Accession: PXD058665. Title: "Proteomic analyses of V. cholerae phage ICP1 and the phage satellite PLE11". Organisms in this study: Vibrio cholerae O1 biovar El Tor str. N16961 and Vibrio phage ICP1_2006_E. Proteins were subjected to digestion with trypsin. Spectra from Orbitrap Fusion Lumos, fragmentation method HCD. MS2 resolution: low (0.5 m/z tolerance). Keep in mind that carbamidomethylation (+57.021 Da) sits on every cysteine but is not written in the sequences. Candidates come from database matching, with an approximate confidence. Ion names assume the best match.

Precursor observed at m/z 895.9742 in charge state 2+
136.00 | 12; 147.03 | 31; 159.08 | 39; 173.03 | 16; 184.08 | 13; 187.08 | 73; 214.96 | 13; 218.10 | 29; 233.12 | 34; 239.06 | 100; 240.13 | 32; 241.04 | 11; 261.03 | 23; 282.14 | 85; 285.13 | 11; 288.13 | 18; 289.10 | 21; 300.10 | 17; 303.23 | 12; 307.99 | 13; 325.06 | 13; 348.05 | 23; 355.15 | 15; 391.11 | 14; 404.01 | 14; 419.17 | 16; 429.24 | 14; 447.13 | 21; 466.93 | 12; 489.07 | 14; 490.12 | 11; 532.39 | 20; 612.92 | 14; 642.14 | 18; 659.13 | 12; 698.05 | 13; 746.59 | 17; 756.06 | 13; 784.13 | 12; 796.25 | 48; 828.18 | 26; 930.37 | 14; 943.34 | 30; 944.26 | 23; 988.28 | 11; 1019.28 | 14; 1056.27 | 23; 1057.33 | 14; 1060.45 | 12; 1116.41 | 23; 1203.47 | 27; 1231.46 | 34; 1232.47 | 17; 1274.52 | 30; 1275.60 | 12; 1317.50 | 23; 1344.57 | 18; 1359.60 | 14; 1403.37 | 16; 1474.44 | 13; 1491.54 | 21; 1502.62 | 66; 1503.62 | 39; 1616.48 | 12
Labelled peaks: 147.03 = y(1) +K, 218.10 = y(2) +A, 289.10 = y(3) +A, 404.01 = y(4) +D, 930.37 = y(8), 1116.41 = y(10) +AD, 1231.46 = y(11) +D, 1344.57 = y(12) +I, 1491.54 = y(13) +F, 187.08 = b(2) +VS, 300.10 = b(3) +L, 447.13 = b(4) +F, 1274.52 = b(11), 1502.62 = b(13) +ID, 282.14 = b(3)-18, 429.24 = b(4)-18, 159.08 = a(2), 419.17 = a(4), 1359.60 = a(12), 1232.47 = y(11)+i, 1275.60 = b(11)+i, 1503.62 = b(13)+i
Candidates, best first: {"VSLFIDADREQIDAAK": "99%"}
Monoisotopic mass: 1789.9210 Da
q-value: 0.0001
Source protein: Pyridoxine 5'-phosphate synthase (pdxJ, Q9KPB5)
Residues: 130-145
Observed mass: 1789.934 Da